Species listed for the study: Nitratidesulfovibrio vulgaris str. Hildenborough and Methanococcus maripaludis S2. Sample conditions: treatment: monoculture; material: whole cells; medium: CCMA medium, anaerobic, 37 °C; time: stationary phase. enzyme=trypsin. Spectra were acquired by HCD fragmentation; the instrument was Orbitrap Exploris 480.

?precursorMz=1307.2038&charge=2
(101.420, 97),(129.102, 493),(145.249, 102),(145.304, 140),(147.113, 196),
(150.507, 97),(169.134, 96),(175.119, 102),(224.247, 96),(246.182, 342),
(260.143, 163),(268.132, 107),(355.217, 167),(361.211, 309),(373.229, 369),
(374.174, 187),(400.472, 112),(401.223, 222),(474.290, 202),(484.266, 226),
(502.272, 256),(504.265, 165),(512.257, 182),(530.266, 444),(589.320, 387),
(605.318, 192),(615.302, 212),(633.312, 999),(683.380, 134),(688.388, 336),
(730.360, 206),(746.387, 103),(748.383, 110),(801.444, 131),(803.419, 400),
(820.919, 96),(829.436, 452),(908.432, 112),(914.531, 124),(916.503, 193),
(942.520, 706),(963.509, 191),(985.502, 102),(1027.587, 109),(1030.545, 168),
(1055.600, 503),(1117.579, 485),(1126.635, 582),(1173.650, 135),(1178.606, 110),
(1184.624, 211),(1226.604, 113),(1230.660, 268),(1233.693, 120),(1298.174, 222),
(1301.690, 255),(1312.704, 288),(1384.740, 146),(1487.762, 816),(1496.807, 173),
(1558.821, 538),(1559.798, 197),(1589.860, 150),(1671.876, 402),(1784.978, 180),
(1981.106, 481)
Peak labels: 129.102 is y1-H2O | 147.113 is y1 | 246.182 is y2 | 260.143 is b2 | 355.217 is b3-H2O | 361.211 is y3 | 373.229 is b3 | 374.174 is int LME | 474.290 is y4 | 502.272 is int KLME | 504.265 is b4 | 589.320 is y5 | 605.318 is a5 | 615.302 is b5-H2O | 633.312 is b5 | 683.380 is b13-H2O²⁺ | 688.388 is y6 | 730.360 is b6 | 803.419 is y7 | 829.436 is b7 | 916.503 is y8 | 942.520 is b8 | 963.509 is b18²⁺ | 1030.545 is y9 | 1055.600 is b9 | 1117.579 is y10 | 1126.635 is b10 | 1184.624 is b22²⁺ | 1230.660 is y11 | 1298.174 is precursor-H2O²⁺ | 1301.690 is y12 | 1312.704 is b12 | 1487.762 is y14 | 1496.807 is b14 | 1558.821 is y15 | 1671.876 is y16 | 1784.978 is y17 | 1981.106 is y19
ID: MKLMEPVILAGEALSNIDVDIDVK
P(correct): 99%
Molecular formula: C115H197N27O37S2
Precursor mass error: +4.8 ppm
Protein match: Small ribosomal subunit protein uS9 (rps9, Q6LXM5)
Location: 43-66
Species: Methanococcus maripaludis
Precursor neutral mass: 2612.393 Da
Order not fixed by the main ion series: M1-K2, G11-E12